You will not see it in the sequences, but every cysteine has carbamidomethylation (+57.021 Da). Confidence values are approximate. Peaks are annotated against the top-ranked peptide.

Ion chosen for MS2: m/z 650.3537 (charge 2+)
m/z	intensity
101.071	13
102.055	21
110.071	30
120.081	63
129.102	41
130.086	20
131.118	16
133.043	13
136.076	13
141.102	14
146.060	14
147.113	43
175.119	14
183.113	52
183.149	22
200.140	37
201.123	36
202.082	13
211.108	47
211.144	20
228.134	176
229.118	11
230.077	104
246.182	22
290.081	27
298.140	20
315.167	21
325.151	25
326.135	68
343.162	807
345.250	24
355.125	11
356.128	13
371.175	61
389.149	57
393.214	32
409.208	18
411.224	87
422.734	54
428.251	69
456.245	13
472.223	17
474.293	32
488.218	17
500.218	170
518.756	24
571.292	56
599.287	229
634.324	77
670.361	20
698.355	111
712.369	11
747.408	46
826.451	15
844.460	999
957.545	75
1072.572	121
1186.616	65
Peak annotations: 147.113: y1 +K | 246.182: y2 +V | 345.250: y3 +V | 474.293: y4 +E | 634.324: y5 +C | 747.408: y6 +L | 844.460: y7 +P | 422.734: y7 2+ | 957.545: y8 +I | 1072.572: y9 +D | 1186.616: y10 +N | 228.134: b2 +IN | 343.162: b3 +D | 456.245: b4 +I | 129.102: y1-H2O | 130.086: y1-NH3 | 826.451: y7-H2O | 211.108: b2-NH3 | 325.151: b3-H2O | 326.135: b3-NH3 | 200.140: a2 | 315.167: a3 | 428.251: a4 | 183.149: int(IP-CO) | 201.123: int(DI-CO) | 202.082: int(ND-CO) | 211.144: int(IP) | 229.118: int(DI) | 230.077: int(ND) | 290.081: int(CE) | 371.175: int(PLC) | 389.149: int(CEV) | 488.218: int(CEVV) | 500.218: int(PLCE) | 599.287: int(PLCEV) | 698.355: int(PLCEVV) | 102.055: Imm-E | 133.043: Imm-C(cam)
Best candidate: INDIPLCEVVK
Certainty: confident, 99%
Modified residues: only the fixed ones | Molecular formula: C57H98N14O18S | Calculated monoisotopic mass: 1298.6904 Da | Mass error: +1.9 ppm | Backbone bonds with an ion: 10 of 10 | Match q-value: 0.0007 | Measured neutral mass: 1298.693 Da | Termini: one end was not made by the enzyme | Order not fixed by the main ion series: none

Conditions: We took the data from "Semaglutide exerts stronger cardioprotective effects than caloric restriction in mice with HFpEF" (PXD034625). The sample derives from Mus musculus. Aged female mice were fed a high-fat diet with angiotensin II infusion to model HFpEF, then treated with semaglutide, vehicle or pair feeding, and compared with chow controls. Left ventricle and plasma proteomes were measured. The sample: material: blood plasma. Peptides were generated by digestion with trypsin. Dissociation method: HCD.